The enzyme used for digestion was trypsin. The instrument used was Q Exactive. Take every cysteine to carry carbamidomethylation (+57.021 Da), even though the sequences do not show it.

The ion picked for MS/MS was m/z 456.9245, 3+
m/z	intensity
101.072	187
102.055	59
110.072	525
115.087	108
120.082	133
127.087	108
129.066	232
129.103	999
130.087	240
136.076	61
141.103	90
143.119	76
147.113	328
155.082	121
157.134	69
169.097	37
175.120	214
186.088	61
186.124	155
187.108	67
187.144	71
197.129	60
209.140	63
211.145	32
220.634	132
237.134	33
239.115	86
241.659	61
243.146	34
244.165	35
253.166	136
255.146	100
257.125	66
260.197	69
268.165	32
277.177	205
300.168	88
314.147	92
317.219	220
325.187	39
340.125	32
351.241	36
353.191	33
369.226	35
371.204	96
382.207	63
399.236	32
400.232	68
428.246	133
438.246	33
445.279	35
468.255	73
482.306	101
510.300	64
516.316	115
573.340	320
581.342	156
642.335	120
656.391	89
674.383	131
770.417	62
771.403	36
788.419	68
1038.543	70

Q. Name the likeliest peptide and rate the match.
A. AGGKGPLNTGAQGIK
Certainty: 99%

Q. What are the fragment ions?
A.
ion	m/z
a2	101.072
b2	129.066
y1-H2O	129.103
y1-NH3	130.087
y1	147.113
b3	186.088
int. GGK	243.146
int. GAQ	257.125
y2	260.197
int. GPL	268.165
int. GGKG	300.168
int. GAQG	314.147
y3	317.219
int. PLN	325.187
b5-H2O	353.191
b5	371.204
int. GPLN	382.207
y4-NH3	428.246
y4	445.279
b6	468.255
y5	516.316
y6	573.340
b7	581.342
y7	674.383
y8-H2O	770.417
y8-NH3	771.403
y8	788.419

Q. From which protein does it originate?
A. Translation machinery associated TMA7 (NCU07972, Q7S913), residues 49 to 63.

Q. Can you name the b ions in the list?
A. b2, b3, b5, b6 and b7.

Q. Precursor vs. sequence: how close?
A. Referenced to the computed m/z of 456.9246, the error is -0.3 ppm.